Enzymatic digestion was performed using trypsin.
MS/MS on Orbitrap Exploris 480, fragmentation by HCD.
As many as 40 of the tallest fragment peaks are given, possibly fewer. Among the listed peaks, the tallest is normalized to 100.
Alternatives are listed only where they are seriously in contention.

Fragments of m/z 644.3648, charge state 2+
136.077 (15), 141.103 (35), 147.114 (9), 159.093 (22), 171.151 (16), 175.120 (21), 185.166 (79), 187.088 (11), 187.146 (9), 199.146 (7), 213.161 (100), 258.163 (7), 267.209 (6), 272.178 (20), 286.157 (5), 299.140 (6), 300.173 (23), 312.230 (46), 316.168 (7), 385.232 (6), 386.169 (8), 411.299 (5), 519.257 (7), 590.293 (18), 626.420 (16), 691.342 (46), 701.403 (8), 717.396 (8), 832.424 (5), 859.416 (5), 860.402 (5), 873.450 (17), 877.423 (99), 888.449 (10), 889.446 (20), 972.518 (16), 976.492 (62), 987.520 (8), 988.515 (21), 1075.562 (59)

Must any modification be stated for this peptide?
No reportable modification.

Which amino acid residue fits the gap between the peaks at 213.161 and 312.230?
The spacing comes out at 99.069. That corresponds to valine (V), residue mass 99.068.

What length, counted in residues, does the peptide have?
A total of 11 residues.

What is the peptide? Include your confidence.
VIVVWTANTER (very likely, 90%)

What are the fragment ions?
- imm W, 159.093
- int. VV-CO, 171.151
- y(1), 175.120
- a(2), 185.166
- int. VV, 199.146
- b(2), 213.161
- int. VW-CO, 258.163
- int. VW, 286.157
- b(3), 312.230
- b(4), 411.299
- y(4), 519.257
- y(5), 590.293
- y(6), 691.342
- y(7)-H2O, 859.416
- y(7)-NH3, 860.402
- y(7), 877.423
- y(8), 976.492
- y(9), 1075.562

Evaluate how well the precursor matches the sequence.
Referenced to the computed m/z of 644.3564, the error is +13.0 ppm.

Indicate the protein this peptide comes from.
Inositol-3-phosphate synthase (101745369, A0A8R1WFZ9), residues 223 to 233.

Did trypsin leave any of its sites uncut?
Missed sites: 0.

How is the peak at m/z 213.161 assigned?
Assignment for m/z 213.161: b(2), i.e. the first 2 residues (VI), charge 1+.